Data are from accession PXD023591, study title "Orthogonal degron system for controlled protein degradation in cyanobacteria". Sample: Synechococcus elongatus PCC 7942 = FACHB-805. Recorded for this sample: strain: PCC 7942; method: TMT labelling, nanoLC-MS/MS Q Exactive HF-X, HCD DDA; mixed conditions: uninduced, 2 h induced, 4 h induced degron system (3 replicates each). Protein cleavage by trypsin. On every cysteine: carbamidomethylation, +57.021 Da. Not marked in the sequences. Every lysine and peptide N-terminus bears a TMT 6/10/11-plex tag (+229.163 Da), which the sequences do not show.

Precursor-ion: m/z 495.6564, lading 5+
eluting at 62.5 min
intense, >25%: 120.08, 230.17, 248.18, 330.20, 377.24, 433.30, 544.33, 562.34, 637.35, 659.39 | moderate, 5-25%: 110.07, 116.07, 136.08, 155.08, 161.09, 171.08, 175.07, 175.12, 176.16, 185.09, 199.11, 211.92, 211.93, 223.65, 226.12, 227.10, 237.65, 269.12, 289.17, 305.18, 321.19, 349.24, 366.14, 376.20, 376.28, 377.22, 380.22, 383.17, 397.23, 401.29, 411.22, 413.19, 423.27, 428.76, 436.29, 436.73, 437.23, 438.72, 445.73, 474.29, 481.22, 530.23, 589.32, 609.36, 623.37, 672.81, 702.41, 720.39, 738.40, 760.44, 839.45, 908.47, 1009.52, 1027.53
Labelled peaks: 433.30 [y2], 377.24 [b1], 120.08 [imm F], 230.17 [cleaved tag], 659.39 [y4], 330.20 [y4(2+)], 562.34 [y3], 637.35 [b3], 544.33 [y3-H2O], 376.28 [y1], 199.11 [internal TP], 720.39 [b4-H2O], 609.36 [a3], 227.10 [internal PE], 269.12 [internal PGN], 474.29 [b2], 349.24 [a1], 383.17 [internal PGNN], 738.40 [b4], 321.19 [y4-H2O(2+)], 136.08 [imm Y], 839.45 [b5], 908.47 [b6-H2O], 1009.52 [b7-H2O], 155.08 [internal PG], 1027.53 [b7], 760.44 [y5], 530.23 [internal PGNNF]
First choice: FPYTTSTPGNNFASTPEGK
Reliability: almost certain, 99%
Mods: only the fixed ones | Elemental formula: C106[13C]8H170N24[15N]2O35 | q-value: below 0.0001 | Precursor neutral mass: 2473.246 Da